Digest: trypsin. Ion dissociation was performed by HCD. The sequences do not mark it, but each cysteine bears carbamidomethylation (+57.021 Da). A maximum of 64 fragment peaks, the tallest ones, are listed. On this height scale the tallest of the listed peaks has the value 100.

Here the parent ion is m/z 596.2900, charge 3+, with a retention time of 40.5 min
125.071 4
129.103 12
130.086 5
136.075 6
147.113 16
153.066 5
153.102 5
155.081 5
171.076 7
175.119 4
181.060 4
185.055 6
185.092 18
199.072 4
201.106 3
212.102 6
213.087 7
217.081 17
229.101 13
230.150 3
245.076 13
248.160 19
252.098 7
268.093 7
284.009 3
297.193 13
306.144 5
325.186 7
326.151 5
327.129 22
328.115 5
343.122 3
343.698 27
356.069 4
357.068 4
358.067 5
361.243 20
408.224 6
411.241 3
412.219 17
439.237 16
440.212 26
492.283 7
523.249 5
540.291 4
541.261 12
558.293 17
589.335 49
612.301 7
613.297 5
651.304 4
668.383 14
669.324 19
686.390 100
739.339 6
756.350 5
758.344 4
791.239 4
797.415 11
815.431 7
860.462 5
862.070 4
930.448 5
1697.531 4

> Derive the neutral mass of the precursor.
(m/z − 1.00728) × 3 = 1785.848 Da.

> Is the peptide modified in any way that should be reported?
Modifications to report: none.

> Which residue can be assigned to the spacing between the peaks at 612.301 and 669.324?
The separation is 57.023, consistent with glycine (G) at residue mass 57.021.

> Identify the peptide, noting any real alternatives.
{"DPGGITAGSTDEPPMLTK": "99%"}

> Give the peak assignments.
y1-H2O = 129.103 | y1-NH3 = 130.086 | y1 = 147.113 | PG internal = 155.081 | a2 = 185.092 | TD-H2O internal = 199.072 | PM-CO internal = 201.106 | PGG internal = 212.102 | b2 = 213.087 | TD internal = 217.081 | PM internal = 229.101 | y2-H2O = 230.150 | DE internal = 245.076 | y2 = 248.160 | b3-H2O = 252.098 | PGGI internal = 325.186 | PPM internal = 326.151 | b4 = 327.129 | y6²⁺ = 343.698 | y3 = 361.243 | y7²⁺ = 408.224 | a5 = 412.219 | PPML internal = 439.237 | b5 = 440.212 | y4 = 492.283 | b6-H2O = 523.249 | b6 = 541.261 | y5 = 589.335 | b7 = 612.301 | b8-H2O = 651.304 | y6-H2O = 668.383 | b8 = 669.324 | y6 = 686.390 | b9 = 756.350 | y7-H2O = 797.415 | y7 = 815.431

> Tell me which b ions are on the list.
b2, b4, b5, b6, b7, b8 and b9.

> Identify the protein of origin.
B-cell CLL/lymphoma 7 protein family member C (BCL7C, Q8WUZ0), residues 148 to 165.